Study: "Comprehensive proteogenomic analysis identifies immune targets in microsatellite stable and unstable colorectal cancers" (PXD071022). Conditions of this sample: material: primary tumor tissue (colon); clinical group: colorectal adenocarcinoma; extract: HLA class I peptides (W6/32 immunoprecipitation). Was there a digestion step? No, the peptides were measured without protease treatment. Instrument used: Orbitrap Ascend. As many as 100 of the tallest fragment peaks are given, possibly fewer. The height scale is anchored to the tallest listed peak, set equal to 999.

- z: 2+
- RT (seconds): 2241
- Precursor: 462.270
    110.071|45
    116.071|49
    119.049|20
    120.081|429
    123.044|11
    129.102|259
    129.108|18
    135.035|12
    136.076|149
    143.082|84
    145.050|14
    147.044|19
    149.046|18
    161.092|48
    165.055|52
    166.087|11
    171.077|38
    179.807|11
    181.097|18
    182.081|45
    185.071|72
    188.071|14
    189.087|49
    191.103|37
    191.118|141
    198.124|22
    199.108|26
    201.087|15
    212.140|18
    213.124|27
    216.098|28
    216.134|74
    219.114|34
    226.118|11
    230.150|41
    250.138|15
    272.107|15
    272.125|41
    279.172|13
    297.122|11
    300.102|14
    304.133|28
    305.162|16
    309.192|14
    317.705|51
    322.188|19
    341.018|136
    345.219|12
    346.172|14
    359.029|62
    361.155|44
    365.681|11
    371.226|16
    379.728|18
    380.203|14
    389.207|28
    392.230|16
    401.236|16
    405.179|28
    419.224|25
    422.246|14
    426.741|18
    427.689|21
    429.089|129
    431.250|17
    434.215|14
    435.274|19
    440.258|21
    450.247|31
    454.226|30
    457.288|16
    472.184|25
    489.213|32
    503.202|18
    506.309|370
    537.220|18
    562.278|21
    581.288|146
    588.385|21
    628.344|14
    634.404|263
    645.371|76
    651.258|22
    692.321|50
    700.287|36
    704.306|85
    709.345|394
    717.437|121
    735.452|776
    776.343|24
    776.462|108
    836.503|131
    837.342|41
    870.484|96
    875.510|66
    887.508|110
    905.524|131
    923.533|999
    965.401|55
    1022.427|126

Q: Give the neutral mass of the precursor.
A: A neutral mass of 922.525 Da follows from (m/z − 1.00728) × 2.

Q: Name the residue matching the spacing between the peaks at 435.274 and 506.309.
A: The match is alanine (A): gap 71.035, residue mass 71.037.

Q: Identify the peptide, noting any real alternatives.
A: STTKARLF
Match confidence: secure

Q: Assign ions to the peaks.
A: y1 at 166.09 | y2 at 279.17 | y3 at 435.27 | y4 at 506.31 | y5 at 634.40 | y5^2 at 317.71 | y6 at 735.45 | y7 at 836.50 | b2 at 189.09 | b6 at 645.37 | b7^2 at 379.73 | y5-NH3^2 at 309.19 | y6-H2O at 717.44 | b2-H2O at 171.08 | b3-H2O at 272.13 | b6-NH3 at 628.34 | a2 at 161.09 | precursor at 923.53 | TKAR internal at 457.29 | Imm-F at 120.08

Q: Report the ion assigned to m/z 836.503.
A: m/z 836.503 is labelled y7, which refers to the last 7 residues (TTKARLF), charge 1+.